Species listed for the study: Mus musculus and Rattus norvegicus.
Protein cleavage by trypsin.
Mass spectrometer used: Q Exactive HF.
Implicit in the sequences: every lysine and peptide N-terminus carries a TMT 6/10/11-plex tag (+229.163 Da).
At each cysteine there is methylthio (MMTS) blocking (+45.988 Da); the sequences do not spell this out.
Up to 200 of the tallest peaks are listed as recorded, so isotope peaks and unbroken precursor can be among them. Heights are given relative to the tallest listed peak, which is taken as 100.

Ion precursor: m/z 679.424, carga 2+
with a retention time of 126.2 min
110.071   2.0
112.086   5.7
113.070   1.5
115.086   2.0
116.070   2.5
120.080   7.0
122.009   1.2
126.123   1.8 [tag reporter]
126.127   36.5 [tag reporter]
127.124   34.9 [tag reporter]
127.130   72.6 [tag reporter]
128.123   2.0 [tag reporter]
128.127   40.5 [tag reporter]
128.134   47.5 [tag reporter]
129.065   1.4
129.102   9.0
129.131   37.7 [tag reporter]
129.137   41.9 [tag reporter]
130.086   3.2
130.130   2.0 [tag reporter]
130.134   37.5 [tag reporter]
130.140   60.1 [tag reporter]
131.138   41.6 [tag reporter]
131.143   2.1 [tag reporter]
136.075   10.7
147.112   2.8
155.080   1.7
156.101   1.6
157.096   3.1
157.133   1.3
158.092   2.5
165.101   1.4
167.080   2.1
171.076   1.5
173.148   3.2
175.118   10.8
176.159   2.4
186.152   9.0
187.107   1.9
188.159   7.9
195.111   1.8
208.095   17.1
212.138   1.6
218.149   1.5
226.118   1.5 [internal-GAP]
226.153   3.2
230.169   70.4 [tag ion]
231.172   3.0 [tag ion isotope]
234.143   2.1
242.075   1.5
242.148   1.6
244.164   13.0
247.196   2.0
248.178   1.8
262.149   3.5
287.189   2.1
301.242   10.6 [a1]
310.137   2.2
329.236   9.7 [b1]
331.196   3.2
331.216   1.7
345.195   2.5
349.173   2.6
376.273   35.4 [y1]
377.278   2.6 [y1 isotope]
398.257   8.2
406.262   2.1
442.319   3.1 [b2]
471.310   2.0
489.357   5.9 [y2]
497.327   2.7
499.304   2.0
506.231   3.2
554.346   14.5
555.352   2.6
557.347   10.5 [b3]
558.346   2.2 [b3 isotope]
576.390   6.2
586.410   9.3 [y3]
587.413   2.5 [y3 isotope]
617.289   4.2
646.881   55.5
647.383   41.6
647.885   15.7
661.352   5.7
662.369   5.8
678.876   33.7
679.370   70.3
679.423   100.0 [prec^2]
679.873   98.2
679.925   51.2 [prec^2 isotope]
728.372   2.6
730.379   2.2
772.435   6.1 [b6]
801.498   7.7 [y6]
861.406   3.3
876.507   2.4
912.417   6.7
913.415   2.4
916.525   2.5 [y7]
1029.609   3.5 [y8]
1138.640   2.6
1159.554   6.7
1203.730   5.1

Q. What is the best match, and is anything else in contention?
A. VLDSGAPIK (0.99)

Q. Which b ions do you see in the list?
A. b1, b2, b3 and b6.

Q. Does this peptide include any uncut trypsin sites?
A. Missed sites: 0.